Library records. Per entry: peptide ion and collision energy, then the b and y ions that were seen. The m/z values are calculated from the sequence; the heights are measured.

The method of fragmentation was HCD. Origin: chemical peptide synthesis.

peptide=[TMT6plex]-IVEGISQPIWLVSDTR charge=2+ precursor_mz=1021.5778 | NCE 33
175.1190 [90] y1,
276.1666 [999] y2,
343.2543 [500] b1,
391.1936 [20] y3,
442.3227 [290] b2,
478.2256 [70] y4,
571.3653 [280] b3,
577.2940 [60] y5,
628.3867 [190] b4,
690.3781 [70] y6,
741.4708 [220] b5,
828.5028 [120] b6,
876.4574 [60] y7,
956.5614 [270] b7,
989.5414 [20] y8,
1053.6141 [20] b8,
1086.5942 [230] y9,
1166.6982 [110] b9,
1214.6528 [40] y10,
1301.6848 [160] y11,
1352.7776 [40] b10,
1414.7689 [30] y12,
1465.8616 [30] b11,
1471.7904 [130] y13,
1564.9301 [20] b12,
1600.8330 [90] y14,
1699.9014 [100] y15,
1766.9890 [40] b14

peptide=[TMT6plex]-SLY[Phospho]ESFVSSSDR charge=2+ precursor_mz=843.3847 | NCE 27
175.1190 [999] y1,
290.1459 [80] y2,
317.2022 [410] b1,
377.1779 [100] y3,
430.2863 [170] b2,
464.2100 [170] y4,
551.2420 [420] y5,
650.3104 [160] y6,
673.3160 [60] b3,
797.3788 [120] y7,
802.3586 [240] b4,
884.4108 [210] y8,
889.3906 [90] b5,
1036.4590 [190] b6,
1135.5275 [310] b7,
1222.5594 [90] b8,
1256.4830 [120] y10,
1369.5671 [110] y11,
1511.6504 [390] b11

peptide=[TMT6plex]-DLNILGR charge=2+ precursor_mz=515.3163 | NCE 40
175.1190 [500] y1,
232.1404 [90] y2,
345.1971 [320] b1,
458.2812 [170] b2,
572.3242 [999] b3,
685.4355 [789] y6,
798.4922 [100] b5,
855.5137 [70] b6

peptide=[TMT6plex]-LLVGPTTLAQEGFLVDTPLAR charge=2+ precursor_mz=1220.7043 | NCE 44
175.1190 [230] y1,
246.1561 [40] y2,
343.2543 [999] b1,
359.2401 [20] y3,
456.3383 [639] b2,
555.4067 [200] b3,
557.3406 [509] y5,
612.4282 [120] b4,
672.3675 [30] y6,
771.4359 [20] y7,
810.5287 [30] b6,
884.5200 [20] y8,
911.5764 [60] b7,
1024.6604 [30] b8,
1031.5884 [10] y9,
1088.6099 [70] y10,
1095.6975 [30] b9,
1217.6525 [20] y11,
1223.7561 [10] b10,
1345.7111 [10] y12,
1416.7482 [30] y13,
1529.8323 [10] y14,
1886.0018 [20] y18